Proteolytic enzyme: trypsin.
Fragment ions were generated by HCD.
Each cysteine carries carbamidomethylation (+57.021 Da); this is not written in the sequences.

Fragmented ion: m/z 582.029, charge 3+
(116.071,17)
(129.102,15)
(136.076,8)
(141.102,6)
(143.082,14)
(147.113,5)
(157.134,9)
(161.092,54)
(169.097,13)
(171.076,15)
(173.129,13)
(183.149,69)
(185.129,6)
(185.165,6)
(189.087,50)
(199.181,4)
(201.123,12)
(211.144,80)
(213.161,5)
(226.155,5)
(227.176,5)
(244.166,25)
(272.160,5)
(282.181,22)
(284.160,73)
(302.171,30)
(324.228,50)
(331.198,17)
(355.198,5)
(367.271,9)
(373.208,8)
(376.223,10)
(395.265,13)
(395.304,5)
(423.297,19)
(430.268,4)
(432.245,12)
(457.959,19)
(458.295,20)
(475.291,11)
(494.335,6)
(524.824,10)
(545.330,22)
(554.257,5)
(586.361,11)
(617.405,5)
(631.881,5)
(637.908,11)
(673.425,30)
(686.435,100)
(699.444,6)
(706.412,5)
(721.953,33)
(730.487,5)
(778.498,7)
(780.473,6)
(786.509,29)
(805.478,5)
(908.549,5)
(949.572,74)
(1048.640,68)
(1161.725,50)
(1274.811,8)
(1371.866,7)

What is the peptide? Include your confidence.
TSLAPIIVYIKITSPK
Match probability: 99%
Other candidates: nothing close

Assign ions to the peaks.
147.11 y(1), 244.17 y(2), 331.20 y(3), 432.25 y(4), 545.33 y(5), 673.43 y(6), 786.51 y(7), 949.57 y(8), 475.29 y(8)(2+), 1048.64 y(9), 524.82 y(9)(2+), 1161.73 y(10), 1274.81 y(11), 637.91 y(11)(2+), 1371.87 y(12), 686.44 y(12)(2+), 721.95 y(13)(2+), 778.50 y(14)(2+), 189.09 b(2), 302.17 b(3), 373.21 b(4), 129.10 y(1)-18, 226.16 y(2)-18, 171.08 b(2)-18, 284.16 b(3)-18, 355.20 b(4)-18, 161.09 a(2), 141.10 internal-AP-28, 157.13 internal-LA-28, 169.10 internal-AP, 173.13 internal-SL-28, 183.15 internal-PI-28, 185.13 internal-LA, 185.17 internal-IV-28, 199.18 internal-II-28, 201.12 internal-SL, 211.14 internal-PI, 213.16 internal-IV, 227.18 internal-II, 272.16 internal-SLA, 282.18 internal-LAP, 324.23 internal-PII, 376.22 internal-IVY, 395.27 internal-LAPI, 423.30 internal-PIIV, 430.27 internal-KITS, 586.36 internal-PIIVY, 699.44 internal-PIIVYI, 136.08 Imm-Y

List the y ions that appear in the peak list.
y1, y2, y3, y4, y5, y6, y7, y8, y9, y10, y11, y12, y13 and y14.

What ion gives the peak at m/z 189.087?
The peak at m/z 189.087 is the ion b(2), which here means the first 2 residues (TS), charge 1+.

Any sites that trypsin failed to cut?
The missed-cleavage count is 1, with no cut after K11.